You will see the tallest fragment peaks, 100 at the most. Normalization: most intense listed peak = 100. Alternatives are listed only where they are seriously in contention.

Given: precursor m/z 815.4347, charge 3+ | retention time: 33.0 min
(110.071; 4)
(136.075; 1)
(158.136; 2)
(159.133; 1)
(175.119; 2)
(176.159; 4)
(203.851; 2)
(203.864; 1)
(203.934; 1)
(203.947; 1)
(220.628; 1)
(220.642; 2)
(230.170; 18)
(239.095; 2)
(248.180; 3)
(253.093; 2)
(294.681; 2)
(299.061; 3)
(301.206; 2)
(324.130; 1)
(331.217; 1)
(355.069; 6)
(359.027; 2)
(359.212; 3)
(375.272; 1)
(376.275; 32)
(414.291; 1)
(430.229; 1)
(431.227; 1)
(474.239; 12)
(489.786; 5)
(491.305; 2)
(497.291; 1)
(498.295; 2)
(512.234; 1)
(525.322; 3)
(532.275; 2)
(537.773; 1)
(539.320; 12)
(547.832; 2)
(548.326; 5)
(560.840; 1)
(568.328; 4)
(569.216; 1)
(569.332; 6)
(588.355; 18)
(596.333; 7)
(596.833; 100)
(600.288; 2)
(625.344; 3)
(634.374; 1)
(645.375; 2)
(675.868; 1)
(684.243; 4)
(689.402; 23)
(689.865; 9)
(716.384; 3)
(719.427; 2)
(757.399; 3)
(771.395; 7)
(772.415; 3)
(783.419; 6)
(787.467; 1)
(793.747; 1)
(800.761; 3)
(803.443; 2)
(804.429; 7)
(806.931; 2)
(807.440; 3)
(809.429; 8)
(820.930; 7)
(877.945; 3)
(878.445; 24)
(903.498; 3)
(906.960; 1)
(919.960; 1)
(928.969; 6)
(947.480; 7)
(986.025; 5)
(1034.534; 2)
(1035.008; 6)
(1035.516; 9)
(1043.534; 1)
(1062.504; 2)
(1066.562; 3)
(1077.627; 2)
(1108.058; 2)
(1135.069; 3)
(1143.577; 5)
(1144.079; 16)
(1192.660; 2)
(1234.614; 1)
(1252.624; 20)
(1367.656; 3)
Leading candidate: (+229.16)-EDFK(+229.16)VN(+0.98)GEYVDTPDK(+229.16), almost certain, 99%
Precursor mass error: +3.9 ppm
Backbone bonds with an ion: 13 of 14
Residues the ladder does not order: F3-K4
Fragment annotation: Y immonium = 136.075, whole tag = 230.170, y3++ = 294.681, a1 = 331.217, b1 = 359.212, y1 = 376.275, b2 = 474.239, b4++ = 489.786, y2 = 491.305, b5++ = 539.320, y3 = 588.355, b6++ = 596.833, b7++ = 625.344, y4 = 689.402, b8++ = 689.865, internal DFK(+229.16)V = 719.427, b9++ = 771.395, y5 = 804.429, prec-H2O+++ = 809.429, b10++ = 820.930, b11++ = 878.445, y6 = 903.498, b12-H2O++ = 919.960, b12++ = 928.969, y13++ = 986.025, y14-H2O++ = 1034.534, b14++ = 1035.008, b14++ isotope = 1035.516, y14++ = 1043.534, y7 = 1066.562, b5 = 1077.627, b6 = 1192.660, y9-H2O = 1234.614, y9 = 1252.624, y10 = 1367.656

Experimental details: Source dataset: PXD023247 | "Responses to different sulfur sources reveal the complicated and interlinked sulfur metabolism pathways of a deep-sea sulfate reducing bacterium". organism=Oceanidesulfovibrio marinus. Conditions of this sample: run type: fraction series; strain: CS1; material: cells. Protein digestion was performed with trypsin. The peptide ions were fragmented by HCD; the mass spectrometer was Q Exactive Plus.